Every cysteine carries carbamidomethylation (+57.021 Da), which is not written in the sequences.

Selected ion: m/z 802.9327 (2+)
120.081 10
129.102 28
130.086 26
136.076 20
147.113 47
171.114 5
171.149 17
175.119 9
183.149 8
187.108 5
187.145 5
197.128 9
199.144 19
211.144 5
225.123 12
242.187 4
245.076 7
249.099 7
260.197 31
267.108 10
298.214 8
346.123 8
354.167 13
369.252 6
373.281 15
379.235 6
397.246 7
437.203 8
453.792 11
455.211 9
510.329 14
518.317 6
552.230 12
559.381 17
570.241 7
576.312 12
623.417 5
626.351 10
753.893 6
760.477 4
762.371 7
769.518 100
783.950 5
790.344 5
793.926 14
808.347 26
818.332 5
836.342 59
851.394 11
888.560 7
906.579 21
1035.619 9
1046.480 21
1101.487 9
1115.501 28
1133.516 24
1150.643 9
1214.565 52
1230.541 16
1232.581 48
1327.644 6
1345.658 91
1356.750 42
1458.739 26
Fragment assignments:
ion	m/z
y7	769.52
b12	1345.66
b7	836.34
b11-H2O	1214.57
b11	1232.58
y1	147.11
y2	260.20
b10-H2O	1115.50
y1-H2O	129.10
b13	1458.74
a7	808.35
y1-NH3	130.09
b10	1133.52
b9	1046.48
y8	906.58
y5	559.38
y3	373.28
precursor-H2O++	793.93
int PISVL	510.33
b3	354.17
b5-H2O	552.23
b2	225.12
y8++	453.79
int EH	267.11
y11++	626.35
y10	1150.64
b4	455.21
a2	197.13
y9	1035.62
int ETD	346.12
int PI-CO	183.15
b4-H2O	437.20
int PISV	397.25
int DE	245.08
b5	570.24
y8-H2O	888.56
int EH-H2O	249.10
b12-H2O	1327.64
y9++	518.32
int PI	211.14
b7-H2O	818.33
int SV	187.11
int PISVLI	623.42
y2-H2O	242.19
Possible sequences: {"[Gln->pyro-Glu]-QLETDEHPISVLIK": "99%"}
Theoretical neutral mass: 1603.8457 Da
Precursor error: +3.2 ppm
Explained intensity: 80%
Bond coverage: 11 of 13
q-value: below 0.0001
Precursor neutral mass: 1603.851 Da

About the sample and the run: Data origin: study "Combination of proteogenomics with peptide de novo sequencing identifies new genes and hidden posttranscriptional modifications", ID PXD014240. Sample organism: Sordaria macrospora. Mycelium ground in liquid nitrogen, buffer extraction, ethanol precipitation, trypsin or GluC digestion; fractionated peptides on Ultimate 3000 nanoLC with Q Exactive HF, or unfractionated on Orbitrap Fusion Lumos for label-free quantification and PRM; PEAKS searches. Sample details: strain: R19027 (wild type); genotype: wild type; genome: PRJNA391581; material: mycelium; time: 7 days; medium: BMM liquid medium; method: trypsin digestion, pH 8. The sample was digested using trypsin.